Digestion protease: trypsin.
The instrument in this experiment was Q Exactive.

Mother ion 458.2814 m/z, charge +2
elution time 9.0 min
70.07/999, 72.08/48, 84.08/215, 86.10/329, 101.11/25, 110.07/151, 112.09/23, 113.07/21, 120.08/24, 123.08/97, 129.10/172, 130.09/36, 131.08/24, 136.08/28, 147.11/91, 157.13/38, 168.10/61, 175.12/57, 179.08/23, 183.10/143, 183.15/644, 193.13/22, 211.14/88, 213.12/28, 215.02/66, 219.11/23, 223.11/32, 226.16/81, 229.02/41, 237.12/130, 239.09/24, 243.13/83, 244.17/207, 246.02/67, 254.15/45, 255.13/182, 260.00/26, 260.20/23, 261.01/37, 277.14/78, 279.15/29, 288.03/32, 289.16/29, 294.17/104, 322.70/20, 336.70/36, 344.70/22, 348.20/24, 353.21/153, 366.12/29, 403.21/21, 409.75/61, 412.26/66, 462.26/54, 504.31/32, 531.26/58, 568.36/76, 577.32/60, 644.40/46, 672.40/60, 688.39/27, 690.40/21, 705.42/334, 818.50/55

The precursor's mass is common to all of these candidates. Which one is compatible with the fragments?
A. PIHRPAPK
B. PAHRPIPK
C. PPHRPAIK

Final answer: A, PIHRPAPK. Matched fragment ions of the b and y series: 13 for A, 7 for B and 4 for C.

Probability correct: 99%
Peak identities: imm. P 70.07; imm. K-NH3 84.08; imm. L/I 86.10; imm. K 101.11; imm. H 110.07; imm. R-NH3 112.09; y1-H2O 129.10; y1-NH3 130.09; y1 147.11; a2 183.15; b2-H2O 193.13; b2 211.14; y2-H2O 226.16; y2 244.17; internal HR 294.17; b6^2 336.70; y6-NH3^2 344.70; b3 348.20; y6^2 353.21; y7^2 409.75; y4 412.26; internal HRPA 462.26; b4 504.31; y5 568.36; a6 644.40; b6 672.40; y6-NH3 688.39; y6 705.42; y7 818.50